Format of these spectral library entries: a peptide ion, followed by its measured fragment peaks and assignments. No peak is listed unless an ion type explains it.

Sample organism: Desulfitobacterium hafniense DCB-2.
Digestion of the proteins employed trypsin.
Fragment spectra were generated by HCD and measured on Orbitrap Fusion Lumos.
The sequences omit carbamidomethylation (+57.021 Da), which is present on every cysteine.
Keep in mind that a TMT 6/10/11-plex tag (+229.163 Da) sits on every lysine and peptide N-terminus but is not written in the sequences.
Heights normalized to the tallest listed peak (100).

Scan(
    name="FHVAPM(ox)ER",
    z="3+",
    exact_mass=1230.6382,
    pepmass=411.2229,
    peakList={110.072: (36, "imm H"), 112.088: (2, "imm R-NH3"), 141.103: (2, "internal AP-CO"), 158.093: (4, "y1-NH3"), 169.098: (2, "internal AP"), 175.120: (23, "y1"), 230.172: (34, "cleaved tag"), 242.631: (9, "y4-CH4SO++"), 245.097: (3, "internal PM(ox)"), 257.654: (22, "b2++"), 274.630: (8, "y4++"), 286.153: (3, "y2-H2O"), 287.137: (3, "y2-NH3"), 304.164: (9, "y2"), 307.189: (3, "b3++"), 349.246: (25, "a1"), 377.241: (72, "b1"), 387.201: (14, "y3-CH4SO"), 451.200: (4, "y3"), 484.254: (68, "y4-CH4SO"), 486.306: (33, "a2"), 514.301: (100, "b2"), 531.226: (2, "y4-NH3"), 548.253: (13, "y4"), 555.292: (32, "y5-CH4SO"), 585.375: (2, "a3"), 613.370: (5, "b3"), 619.290: (6, "y5"), 654.361: (7, "y6-CH4SO"), 684.407: (2, "b4")}
)
Conf.: 99%